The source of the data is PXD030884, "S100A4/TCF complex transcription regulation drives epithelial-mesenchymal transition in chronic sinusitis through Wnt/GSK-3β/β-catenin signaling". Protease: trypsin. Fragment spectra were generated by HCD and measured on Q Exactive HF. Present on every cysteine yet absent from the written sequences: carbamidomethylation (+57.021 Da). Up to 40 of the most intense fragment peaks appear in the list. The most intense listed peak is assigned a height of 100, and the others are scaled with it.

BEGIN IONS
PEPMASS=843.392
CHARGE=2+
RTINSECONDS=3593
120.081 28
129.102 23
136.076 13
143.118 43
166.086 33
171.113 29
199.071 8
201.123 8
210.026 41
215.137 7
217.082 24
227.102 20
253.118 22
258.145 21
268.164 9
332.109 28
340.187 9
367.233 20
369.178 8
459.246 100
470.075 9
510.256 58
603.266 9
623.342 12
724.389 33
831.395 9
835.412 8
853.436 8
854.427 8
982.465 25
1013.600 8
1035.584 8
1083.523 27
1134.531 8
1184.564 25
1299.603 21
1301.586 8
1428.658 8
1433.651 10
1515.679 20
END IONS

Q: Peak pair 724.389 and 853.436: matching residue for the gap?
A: Measured gap 129.047 versus residue mass 129.043: a match to glutamate (E).

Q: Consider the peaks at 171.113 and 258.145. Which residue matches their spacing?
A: The step is 87.032; serine (S) has residue mass 87.032 and matches it.

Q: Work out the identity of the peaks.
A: 166.086 is y1 +F, 253.118 is y2 +S, 510.256 is y4 +KE, 623.342 is y5 +L, 724.389 is y6 +T, 853.436 is y7 +E, 982.465 is y8 +E, 1083.523 is y9 +T, 1184.564 is y10 +T, 1299.603 is y11 +D, 1428.658 is y12 +E, 1515.679 is y13 +S, 171.113 is b2 +GL, 258.145 is b3 +S, 603.266 is b6 +EDT, 1433.651 is b13, 835.412 is y7-18, 369.178 is b4-18, 143.118 is a2, 199.071 is internal-SE-18, 201.123 is internal-LS, 215.137 is internal-TL, 217.082 is internal-SE, 332.109 is internal-SED, 120.081 is imm F

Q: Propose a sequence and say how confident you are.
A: GLSEDTTEETLKESF
Chance of being right: 99%
Also possible: none found